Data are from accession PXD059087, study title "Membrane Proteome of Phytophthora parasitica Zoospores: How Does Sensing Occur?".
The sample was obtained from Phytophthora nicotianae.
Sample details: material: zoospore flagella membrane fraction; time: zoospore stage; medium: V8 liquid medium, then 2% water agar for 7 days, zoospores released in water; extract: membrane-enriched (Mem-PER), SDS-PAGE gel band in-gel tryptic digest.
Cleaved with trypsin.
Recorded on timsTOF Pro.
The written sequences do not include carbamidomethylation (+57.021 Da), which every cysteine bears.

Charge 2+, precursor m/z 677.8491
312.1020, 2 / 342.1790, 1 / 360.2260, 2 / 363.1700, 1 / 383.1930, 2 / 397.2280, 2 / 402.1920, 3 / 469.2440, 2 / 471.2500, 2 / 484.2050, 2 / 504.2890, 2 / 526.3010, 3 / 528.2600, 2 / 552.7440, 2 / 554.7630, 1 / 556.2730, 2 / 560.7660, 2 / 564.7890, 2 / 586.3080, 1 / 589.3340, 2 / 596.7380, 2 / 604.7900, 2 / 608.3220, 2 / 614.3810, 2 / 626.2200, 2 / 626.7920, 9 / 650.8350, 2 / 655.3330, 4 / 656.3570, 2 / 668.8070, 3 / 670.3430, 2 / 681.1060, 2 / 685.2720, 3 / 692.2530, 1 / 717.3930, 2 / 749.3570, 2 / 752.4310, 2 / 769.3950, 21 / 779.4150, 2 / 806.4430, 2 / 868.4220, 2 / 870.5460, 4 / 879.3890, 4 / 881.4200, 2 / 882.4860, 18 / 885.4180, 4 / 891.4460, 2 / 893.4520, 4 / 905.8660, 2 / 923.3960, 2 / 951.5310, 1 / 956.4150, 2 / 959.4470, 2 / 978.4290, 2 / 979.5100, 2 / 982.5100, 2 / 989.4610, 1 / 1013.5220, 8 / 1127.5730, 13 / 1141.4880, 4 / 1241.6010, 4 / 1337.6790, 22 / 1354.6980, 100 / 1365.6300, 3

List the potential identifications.
LNNMLNETLHR
Posterior probability: 99%
Close rivals: none found

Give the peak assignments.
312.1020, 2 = none / 342.1790, 1 = b3+ / 360.2260, 2 = none / 363.1700, 1 = none / 383.1930, 2 = none / 397.2280, 2 = none / 402.1920, 3 = none / 469.2440, 2 = none / 471.2500, 2 = none / 484.2050, 2 = none / 504.2890, 2 = none / 526.3010, 3 = y4+ / 528.2600, 2 = none / 552.7440, 2 = none / 554.7630, 1 = none / 556.2730, 2 = none / 560.7660, 2 = none / 564.7890, 2 = none / 586.3080, 1 = b5+ / 589.3340, 2 = none / 596.7380, 2 = none / 604.7900, 2 = none / 608.3220, 2 = none / 614.3810, 2 = none / 626.2200, 2 = none / 626.7920, 9 = none / 650.8350, 2 = none / 655.3330, 4 = none / 656.3570, 2 = none / 668.8070, 3 = none / 670.3430, 2 = none / 681.1060, 2 = none / 685.2720, 3 = none / 692.2530, 1 = none / 717.3930, 2 = none / 749.3570, 2 = none / 752.4310, 2 = none / 769.3950, 21 = y6+ / 779.4150, 2 = none / 806.4430, 2 = none / 868.4220, 2 = none / 870.5460, 4 = none / 879.3890, 4 = none / 881.4200, 2 = none / 882.4860, 18 = y7+ / 885.4180, 4 = none / 891.4460, 2 = none / 893.4520, 4 = none / 905.8660, 2 = none / 923.3960, 2 = none / 951.5310, 1 = none / 956.4150, 2 = none / 959.4470, 2 = none / 978.4290, 2 = none / 979.5100, 2 = none / 982.5100, 2 = none / 989.4610, 1 = none / 1013.5220, 8 = y8+ / 1127.5730, 13 = y9+ / 1141.4880, 4 = none / 1241.6010, 4 = y10+ / 1337.6790, 22 = none / 1354.6980, 100 = parent+ / 1365.6300, 3 = none

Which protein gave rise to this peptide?
AP-2 complex subunit alpha (AM588_10003285, W2JM12), residues 288 to 298; it is shared, with other genes numbering 1.